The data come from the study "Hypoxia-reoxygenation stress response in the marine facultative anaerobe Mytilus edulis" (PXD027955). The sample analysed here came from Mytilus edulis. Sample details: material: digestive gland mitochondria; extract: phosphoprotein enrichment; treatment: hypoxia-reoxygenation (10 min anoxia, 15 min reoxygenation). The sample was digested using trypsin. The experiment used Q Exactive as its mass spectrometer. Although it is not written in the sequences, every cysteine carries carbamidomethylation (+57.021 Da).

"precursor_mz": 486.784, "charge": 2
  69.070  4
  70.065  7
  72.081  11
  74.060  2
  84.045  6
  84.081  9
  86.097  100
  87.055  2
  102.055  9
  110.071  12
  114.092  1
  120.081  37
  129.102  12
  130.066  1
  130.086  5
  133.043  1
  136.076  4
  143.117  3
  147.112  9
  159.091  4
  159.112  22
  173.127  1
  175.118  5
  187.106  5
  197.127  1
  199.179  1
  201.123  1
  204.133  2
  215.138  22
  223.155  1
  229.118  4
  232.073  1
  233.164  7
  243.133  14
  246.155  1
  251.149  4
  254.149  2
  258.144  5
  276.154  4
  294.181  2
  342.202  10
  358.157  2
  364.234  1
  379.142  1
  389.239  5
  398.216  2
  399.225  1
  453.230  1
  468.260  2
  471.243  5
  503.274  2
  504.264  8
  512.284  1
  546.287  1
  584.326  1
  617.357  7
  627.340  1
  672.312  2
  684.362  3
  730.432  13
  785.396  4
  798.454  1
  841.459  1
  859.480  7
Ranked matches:
- IELLDLEK	confident
Mods: none | Elemental formula: C44H77N9O15 | Matched intensity: 60% | Source protein: Large ribosomal subunit protein uL16m (MEDL_21705, A0A8S3RL38) | Location: 209-216 | Order taken from the database: none
Fragment annotation:
- L/I immonium, 86.097
- a2, 215.138
- b2, 243.133
- y6, 730.432
- y1-H2O, 129.102
- int. LLD, 342.202
- E immonium, 102.055
- y1, 147.112
- K-NH3 immonium, 84.081
- y4, 504.264
- y5, 617.357
- y7, 859.480
- E-H2O immonium, 84.045
- y1-NH3, 130.086
- int. ELLD, 471.243
- y3, 389.239
- y2-H2O, 258.144
- y2, 276.154
- int. LD, 229.118
- int. DLE, 358.157
- y7-H2O, 841.459
- b5, 584.326
- int. LD-CO, 201.123